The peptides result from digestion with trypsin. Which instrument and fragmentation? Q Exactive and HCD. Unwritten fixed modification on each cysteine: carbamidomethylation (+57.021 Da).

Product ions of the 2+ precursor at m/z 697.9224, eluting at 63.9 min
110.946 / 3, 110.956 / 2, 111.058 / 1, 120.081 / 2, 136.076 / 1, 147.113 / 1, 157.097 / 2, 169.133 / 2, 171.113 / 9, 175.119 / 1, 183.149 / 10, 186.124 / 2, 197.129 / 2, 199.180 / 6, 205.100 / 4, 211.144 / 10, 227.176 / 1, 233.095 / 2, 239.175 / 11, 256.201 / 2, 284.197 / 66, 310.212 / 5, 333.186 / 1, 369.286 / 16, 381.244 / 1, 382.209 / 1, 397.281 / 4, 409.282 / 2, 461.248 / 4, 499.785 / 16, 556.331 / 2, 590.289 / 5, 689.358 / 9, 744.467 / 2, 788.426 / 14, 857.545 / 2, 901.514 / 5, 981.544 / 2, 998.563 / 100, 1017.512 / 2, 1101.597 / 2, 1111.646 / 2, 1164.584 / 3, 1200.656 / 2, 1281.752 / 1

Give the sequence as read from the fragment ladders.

Given a precursor m/z of 697.9224 and a charge of 2+, the neutral mass equals 1393.830 Da.

y ladder, read from the C-terminal end, beginning with water plus a proton (19.018):
y1 175.119: +156.101 = R
y3 333.186: +158.067 = a gap (could be A + S, or G + T, in either order)
y4 461.248: +128.062 = Q
y5 590.289: +129.041 = E
y6 689.358: +99.069 = V
y7 788.426: +99.068 = V
y8 901.514: +113.088 = L/I
y9 998.563: +97.049 = P
y10 1111.646: +113.083 = L/I
y12 1281.752: +170.106 = a gap (could be A + V, or G + L/I, in either order)
What is left from the last y ion to MH+: 113.09 = L/I

b series (read from the N-terminus; start 1.007, a proton):
b2 171.113: +170.106 = a gap (could be A + V, or G + L/I, in either order)
b3 284.197: +113.084 = L/I
b4 397.281: +113.084 = L/I

Given the precursor mass, the b ion at 171.113 and the y ion at 1281.752 break bonds that are 57.02 apart: G

That gives LGLLPLVVEQ{158.067}R; these steps do not settle the rest. Leu and Ile weigh the same, so both are written L.

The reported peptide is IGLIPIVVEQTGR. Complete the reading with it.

Gap 158.067 -> TG (158.069)
Peptide mass: 1393.829 Da (calculated).

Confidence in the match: 99%
Peak identities: b2 = 171.113, y1 = 175.119, IP-CO internal = 183.149, LI-CO internal = 199.180, IP internal = 211.144, LI internal = 227.176, a3 = 256.201, b3 = 284.197, PIV internal = 310.212, y3 = 333.186, a4 = 369.286, b4 = 397.281, PIVV internal = 409.282, y4 = 461.248, y9++ = 499.785, y10++ = 556.331, y5 = 590.289, y6 = 689.358, y7 = 788.426, y8 = 901.514, y9-NH3 = 981.544, y9 = 998.563, y10 = 1111.646, y12 = 1281.752